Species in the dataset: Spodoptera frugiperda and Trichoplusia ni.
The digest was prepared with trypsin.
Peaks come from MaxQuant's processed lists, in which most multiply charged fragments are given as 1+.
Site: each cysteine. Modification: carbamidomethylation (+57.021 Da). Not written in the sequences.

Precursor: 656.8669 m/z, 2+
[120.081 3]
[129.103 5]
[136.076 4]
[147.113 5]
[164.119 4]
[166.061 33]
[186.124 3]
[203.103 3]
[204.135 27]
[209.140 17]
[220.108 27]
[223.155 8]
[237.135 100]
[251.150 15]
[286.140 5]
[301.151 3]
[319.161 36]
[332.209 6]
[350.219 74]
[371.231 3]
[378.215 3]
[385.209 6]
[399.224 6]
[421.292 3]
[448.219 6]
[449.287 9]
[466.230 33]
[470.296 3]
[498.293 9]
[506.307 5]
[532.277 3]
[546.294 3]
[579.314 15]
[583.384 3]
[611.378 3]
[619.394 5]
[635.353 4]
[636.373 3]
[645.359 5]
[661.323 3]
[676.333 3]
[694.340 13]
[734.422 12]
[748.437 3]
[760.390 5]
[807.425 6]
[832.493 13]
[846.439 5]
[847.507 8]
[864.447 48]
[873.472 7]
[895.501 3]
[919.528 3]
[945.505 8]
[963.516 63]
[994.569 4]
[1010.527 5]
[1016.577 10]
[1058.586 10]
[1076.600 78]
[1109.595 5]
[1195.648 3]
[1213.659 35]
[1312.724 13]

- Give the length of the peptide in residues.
  12 amino acid residues.

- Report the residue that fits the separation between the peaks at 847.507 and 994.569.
  Peak-to-peak difference 147.062; matches phenylalanine (F), residue mass 147.068.

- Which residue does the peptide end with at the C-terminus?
  K (lysine).

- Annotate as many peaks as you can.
  - 147.113: y1 +K
- 204.135: y2 +G
- 319.161: y3 +N[+0.9840]
- 466.230: y4 +F
- 579.314: y5 +I
- 694.340: y6 +D
- 807.425: y7 +I
- 864.447: y8 +G
- 963.516: y9 +V
- 1076.600: y10 +L
- 1213.659: y11 +H
- 237.135: b2 +VH
- 350.219: b3 +L
- 449.287: b4 +V
- 506.307: b5 +G
- 619.394: b6 +I
- 734.422: b7 +D
- 847.507: b8 +I
- 994.569: b9 +F
- 1109.595: b10 +N[+0.9840]
- 129.103: y1-H2O
- 186.124: y2-H2O
- 301.151: y3-H2O
- 448.219: y4-H2O
- 676.333: y6-H2O
- 846.439: y8-H2O
- 945.505: y9-H2O
- 1058.586: y10-H2O
- 1195.648: y11-H2O
- 332.209: b3-H2O
- 546.294: b10-H2O(2+)
- 209.140: a2
- 421.292: a4
- 1312.724: precursor
- 223.155: int HL-CO
- 251.150: int HL
- 286.140: int GID
- 385.209: int VGID
- 399.224: int GIDI
- 120.081: Imm-F

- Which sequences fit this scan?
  {"VHLVGIDIFN[+0.9840]GK": "99%"}